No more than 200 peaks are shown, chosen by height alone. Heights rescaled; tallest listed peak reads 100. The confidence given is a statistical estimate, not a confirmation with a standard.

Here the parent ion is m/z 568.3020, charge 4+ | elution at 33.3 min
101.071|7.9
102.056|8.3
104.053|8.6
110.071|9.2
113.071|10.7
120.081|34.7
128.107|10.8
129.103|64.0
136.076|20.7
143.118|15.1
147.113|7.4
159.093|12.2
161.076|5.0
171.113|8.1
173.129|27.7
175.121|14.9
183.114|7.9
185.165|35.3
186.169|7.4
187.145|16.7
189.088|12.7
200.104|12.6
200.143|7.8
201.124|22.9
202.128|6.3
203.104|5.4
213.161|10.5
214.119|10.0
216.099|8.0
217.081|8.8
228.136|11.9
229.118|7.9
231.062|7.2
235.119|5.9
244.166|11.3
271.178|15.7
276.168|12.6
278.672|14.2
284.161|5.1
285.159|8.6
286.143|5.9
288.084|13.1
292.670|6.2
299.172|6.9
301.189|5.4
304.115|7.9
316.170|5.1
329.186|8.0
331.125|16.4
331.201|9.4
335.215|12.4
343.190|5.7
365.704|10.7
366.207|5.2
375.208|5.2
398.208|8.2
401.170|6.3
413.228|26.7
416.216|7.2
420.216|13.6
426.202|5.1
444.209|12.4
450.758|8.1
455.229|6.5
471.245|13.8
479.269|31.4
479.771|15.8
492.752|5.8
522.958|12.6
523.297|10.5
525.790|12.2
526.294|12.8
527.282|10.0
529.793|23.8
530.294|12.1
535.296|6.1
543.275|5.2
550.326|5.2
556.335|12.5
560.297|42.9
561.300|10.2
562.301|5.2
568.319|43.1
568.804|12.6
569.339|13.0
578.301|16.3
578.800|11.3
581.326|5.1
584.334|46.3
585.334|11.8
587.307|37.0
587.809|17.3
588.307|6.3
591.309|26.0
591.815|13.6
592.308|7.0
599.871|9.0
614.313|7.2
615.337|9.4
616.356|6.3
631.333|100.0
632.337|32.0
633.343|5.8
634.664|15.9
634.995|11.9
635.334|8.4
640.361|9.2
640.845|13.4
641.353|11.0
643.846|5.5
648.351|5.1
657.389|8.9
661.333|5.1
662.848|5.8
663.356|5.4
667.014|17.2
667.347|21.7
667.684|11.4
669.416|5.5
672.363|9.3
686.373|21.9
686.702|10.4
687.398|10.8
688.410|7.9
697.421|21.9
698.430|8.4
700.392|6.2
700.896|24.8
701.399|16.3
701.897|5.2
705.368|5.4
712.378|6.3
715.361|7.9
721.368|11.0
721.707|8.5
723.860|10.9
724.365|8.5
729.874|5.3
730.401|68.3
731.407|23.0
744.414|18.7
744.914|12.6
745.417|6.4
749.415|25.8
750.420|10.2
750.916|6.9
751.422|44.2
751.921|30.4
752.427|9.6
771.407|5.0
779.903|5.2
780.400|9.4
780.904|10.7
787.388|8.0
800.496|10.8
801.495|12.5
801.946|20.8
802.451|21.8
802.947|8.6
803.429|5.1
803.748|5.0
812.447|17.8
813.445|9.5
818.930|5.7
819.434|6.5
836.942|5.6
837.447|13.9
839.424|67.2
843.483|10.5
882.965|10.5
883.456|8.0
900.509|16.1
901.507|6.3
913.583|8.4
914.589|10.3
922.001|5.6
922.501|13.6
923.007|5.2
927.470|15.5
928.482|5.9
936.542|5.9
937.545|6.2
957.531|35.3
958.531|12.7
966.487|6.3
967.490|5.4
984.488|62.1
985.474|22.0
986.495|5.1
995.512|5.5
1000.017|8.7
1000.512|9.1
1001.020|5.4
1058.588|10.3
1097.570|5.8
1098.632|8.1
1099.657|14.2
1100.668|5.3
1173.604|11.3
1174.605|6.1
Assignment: WRQLLDDGLDTGGLVAFHTR, high, 99%
Theoretical neutral mass: 2269.1604 Da; Source protein: DUF1722 domain-containing protein (DVU_2976, Q726Y0); Residues: 224-243; Taxon: Nitratidesulfovibrio vulgaris; Residues the ladder does not order: W1-R2
Peaks accounted for: 631.333 y5 | 730.401 y6 | 984.488 b8 | 584.334 b4 | 560.297 y4 | 587.307 y11^2 | 957.531 y9 | 185.165 int LV-CO | 120.081 Imm-F | 632.337 y5 isotope | 479.269 y9^2 | 413.228 y3 | 529.793 y10^2 | 731.407 y6 isotope | 201.124 int LD-CO | 697.421 b5 | 812.447 b6 | 587.809 y11^2 isotope | 331.125 int DTGG | 578.301 y11-H2O^2 | 900.509 y8 | 479.771 y9^2 isotope | 927.470 b7 | 143.118 int GL-CO | 175.121 y1 | 471.245 b3 | 288.084 int DDG | 189.088 int DT-CO | 958.531 y9 isotope | 276.168 y2 | 556.335 a4 | 159.093 Imm-W | 530.294 y10^2 isotope | 228.136 int GGL | 585.334 b4 isotope | 1173.604 y11 | 578.800 y11-H2O^2 isotope | 721.368 y14-NH3^2 | 365.704 y6^2 | 843.483 y7 | 213.161 int LV | 1058.588 y10 | 561.300 y4 isotope | 813.445 b6 isotope | 672.363 y13^2 | 110.071 Imm-H | 217.081 int DT | 698.430 b5 isotope | 398.208 b6-NH3^2 | 450.758 y8^2 | 171.113 int GL | 787.388 y15^2 | 216.099 int TGG | 329.186 int TGGL | 101.071 Imm-Q | 229.118 int LD | 186.169 int LV-CO isotope | 614.313 y5-NH3 | 231.062 int DD | 455.229 b7-H2O^2 | 202.128 int LD-CO isotope | 901.507 y8 isotope | 401.170 int LDDG | 588.307 y11^2 2nd isotope | 966.487 b8-H2O | 292.670 b4^2 | 1174.605 y11 isotope | 286.143 int DGL | 1097.570 b9 | 633.343 y5 2nd isotope | 492.752 b8^2 | 343.190 b2 | 643.846 y12^2 | 967.490 b8-H2O isotope | 729.874 y14^2 | 562.301 y4 2nd isotope | 543.275 y4-NH3 | 366.207 y6^2 isotope | 284.161 b4-NH3^2 | 316.170 y5^2

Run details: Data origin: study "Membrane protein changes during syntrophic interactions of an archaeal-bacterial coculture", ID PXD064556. The study covers Nitratidesulfovibrio vulgaris str. Hildenborough and Methanococcus maripaludis S2. Conditions of this sample: material: whole cells; medium: CCMA medium, anaerobic, 37 °C; time: stationary phase. Enzymatic digestion was performed using trypsin. How were the spectra acquired? On Orbitrap Exploris 480, using HCD.